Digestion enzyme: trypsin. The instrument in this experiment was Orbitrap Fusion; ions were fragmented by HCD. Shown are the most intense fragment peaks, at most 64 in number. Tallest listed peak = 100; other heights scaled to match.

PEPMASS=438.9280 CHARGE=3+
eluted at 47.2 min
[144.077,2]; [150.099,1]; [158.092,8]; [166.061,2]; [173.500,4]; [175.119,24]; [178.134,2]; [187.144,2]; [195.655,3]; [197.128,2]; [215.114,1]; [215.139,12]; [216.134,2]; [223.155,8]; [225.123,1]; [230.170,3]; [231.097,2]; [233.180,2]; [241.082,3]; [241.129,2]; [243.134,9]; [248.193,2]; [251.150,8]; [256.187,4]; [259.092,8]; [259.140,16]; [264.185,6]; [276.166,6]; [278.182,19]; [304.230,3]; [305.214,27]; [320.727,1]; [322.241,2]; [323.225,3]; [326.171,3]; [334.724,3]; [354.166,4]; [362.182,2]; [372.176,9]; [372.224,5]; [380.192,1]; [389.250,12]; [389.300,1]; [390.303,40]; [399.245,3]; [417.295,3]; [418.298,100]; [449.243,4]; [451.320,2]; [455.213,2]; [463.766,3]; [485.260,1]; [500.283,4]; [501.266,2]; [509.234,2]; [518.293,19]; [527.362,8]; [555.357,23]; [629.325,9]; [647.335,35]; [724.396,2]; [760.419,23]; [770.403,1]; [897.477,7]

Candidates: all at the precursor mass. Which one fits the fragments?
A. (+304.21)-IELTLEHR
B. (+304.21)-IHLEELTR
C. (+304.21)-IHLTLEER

B, namely (+304.21)-IHLEELTR.

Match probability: 0.99
Marked peaks: 418.298 (b1) | 390.303 (a1) | 647.335 (y5) | 305.214 (intact tag) | 175.119 (y1) | 760.419 (y6) | 555.357 (b2) | 278.182 (b2 2+) | 518.293 (y4) | 259.140 (y2-NH3) | 389.250 (y3) | 215.139 (int(LT)) | 372.176 (int(LEE)) | 243.134 (int(LE)) | 629.325 (y5-H2O) | 251.150 (int(HL)) | 223.155 (int(HL-CO)) | 527.362 (a2) | 259.092 (int(EE)) | 158.092 (y1-NH3) | 897.477 (y7) | 276.166 (y2) | 372.224 (y3-NH3) | 449.243 (y7 2+) | 500.283 (y4-H2O) | 354.166 (int(LEE-H2O)) | 463.766 (b5 2+) | 241.082 (int(EE-H2O)) | 399.245 (b4 2+) | 334.724 (b3 2+) | 362.182 (int(HLE-H2O)) | 501.266 (y4-NH3) | 231.097 (int(EE-CO)) | 197.128 (int(LT-H2O)) | 187.144 (int(LT-CO)) | 509.234 (int(HLEE)) | 380.192 (int(HLE)) | 225.123 (int(LE-H2O)) | 485.260 (int(LEEL))